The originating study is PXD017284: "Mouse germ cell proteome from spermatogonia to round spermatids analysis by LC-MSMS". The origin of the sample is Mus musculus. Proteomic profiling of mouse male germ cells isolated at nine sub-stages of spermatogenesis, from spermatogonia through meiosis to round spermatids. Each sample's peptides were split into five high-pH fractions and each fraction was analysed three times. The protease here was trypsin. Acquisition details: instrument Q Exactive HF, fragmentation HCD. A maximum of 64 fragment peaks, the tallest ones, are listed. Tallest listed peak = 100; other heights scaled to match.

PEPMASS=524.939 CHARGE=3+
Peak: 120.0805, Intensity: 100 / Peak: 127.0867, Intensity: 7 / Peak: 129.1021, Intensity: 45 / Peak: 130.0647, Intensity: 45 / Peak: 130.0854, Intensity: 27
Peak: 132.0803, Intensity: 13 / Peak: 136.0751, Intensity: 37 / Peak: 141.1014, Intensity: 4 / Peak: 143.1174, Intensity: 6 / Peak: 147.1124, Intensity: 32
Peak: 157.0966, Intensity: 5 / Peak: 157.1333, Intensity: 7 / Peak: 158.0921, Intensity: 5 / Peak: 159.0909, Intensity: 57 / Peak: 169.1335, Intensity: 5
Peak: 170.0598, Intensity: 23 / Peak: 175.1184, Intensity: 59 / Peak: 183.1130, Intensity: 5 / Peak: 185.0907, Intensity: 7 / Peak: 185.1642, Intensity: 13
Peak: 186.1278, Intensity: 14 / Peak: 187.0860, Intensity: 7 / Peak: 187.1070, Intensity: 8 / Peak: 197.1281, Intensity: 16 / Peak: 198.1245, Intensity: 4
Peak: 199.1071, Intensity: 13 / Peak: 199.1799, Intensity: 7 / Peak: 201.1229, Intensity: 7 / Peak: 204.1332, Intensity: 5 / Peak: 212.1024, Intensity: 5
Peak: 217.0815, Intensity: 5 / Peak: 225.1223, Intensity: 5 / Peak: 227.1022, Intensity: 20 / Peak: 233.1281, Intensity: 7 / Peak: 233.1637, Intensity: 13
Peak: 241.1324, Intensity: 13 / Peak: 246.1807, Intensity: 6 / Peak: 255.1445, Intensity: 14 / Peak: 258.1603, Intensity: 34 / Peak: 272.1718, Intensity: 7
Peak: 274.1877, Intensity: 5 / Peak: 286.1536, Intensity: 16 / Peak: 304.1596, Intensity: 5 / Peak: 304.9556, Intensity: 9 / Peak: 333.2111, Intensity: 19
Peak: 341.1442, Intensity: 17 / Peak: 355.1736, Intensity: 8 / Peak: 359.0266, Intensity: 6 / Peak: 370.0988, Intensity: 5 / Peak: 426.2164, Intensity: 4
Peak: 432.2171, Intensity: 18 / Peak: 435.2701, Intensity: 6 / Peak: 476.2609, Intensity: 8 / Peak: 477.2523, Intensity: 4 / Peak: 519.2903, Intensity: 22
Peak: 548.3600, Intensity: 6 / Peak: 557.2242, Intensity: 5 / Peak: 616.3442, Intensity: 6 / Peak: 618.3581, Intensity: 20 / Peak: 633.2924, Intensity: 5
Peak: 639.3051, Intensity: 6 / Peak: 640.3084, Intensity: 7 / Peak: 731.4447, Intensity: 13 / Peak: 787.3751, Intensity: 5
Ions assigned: 147.1124 [y(1) +K], 246.1807 [y(2) +V], 333.2111 [y(3) +S], 519.2903 [y(4) +W], 618.3581 [y(5) +V], 731.4447 [y(6) +I], 286.1536 [b(2) +WV], 129.1021 [y(1)-H2O], 130.0854 [y(1)-NH3], 258.1603 [a(2)], 341.1442 [internal PEN], 159.0909 [Imm-W]
Suggested sequence: WVPENSEIVWSVK 99%
PTMs: none | Formula: C74H109N17O21 | Calculated monoisotopic mass: 1571.7984 Da | Share of listed intensity explained: 33% | Backbone bonds with an ion: 7 of 12 | Measured neutral mass: 1571.795 Da | Order not shown by the fragments: W1-V2, P3-E7